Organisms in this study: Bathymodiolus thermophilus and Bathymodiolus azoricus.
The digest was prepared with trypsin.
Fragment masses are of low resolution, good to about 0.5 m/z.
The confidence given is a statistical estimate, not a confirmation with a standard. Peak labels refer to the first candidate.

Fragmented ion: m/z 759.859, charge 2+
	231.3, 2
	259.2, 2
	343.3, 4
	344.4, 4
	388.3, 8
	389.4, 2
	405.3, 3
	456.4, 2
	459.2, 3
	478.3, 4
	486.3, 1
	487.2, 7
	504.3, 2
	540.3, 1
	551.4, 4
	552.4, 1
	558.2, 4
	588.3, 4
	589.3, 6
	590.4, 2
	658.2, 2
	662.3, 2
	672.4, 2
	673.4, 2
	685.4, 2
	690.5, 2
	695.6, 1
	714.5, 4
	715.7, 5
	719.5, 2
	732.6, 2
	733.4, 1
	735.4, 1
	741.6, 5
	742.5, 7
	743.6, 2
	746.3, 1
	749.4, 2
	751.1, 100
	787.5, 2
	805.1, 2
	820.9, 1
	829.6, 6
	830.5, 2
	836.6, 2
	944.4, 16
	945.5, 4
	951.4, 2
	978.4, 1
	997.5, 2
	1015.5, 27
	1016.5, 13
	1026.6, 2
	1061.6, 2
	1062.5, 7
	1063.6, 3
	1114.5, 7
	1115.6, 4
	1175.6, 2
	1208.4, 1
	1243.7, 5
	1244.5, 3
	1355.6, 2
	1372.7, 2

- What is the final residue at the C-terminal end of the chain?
  Lysine, symbol K.

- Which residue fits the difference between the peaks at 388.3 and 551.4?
  Subtraction gives 163.1, which matches the residue mass of tyrosine (Y) (163.1).

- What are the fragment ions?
  prec-H2O++ at 751.1, y8+ at 1015.5, y7+ at 944.4, y8+ iso1 at 1016.5, y3+ at 388.3, b4-NH3+ at 487.2, y6+ at 829.6, y10+ at 1243.7, y7+ iso1 at 945.5, y4+ at 551.4, y5+ at 714.5, b5-NH3+ at 558.2, y10+ iso1 at 1244.5, b3+ at 405.3, b4+ at 504.3, y6+ iso1 at 830.5, b11-NH3+ at 1355.6, y8-H2O+ at 997.5, y3+ iso1 at 389.4, y4+ iso1 at 552.4

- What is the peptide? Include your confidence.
  QFEVADDYYQIK (confident, 99%)

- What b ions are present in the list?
  b3 and b4.

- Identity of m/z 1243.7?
  The annotation at m/z 1243.7 is y10+, which stands for the last 10 residues (EVADDYYQIK), charge 1+.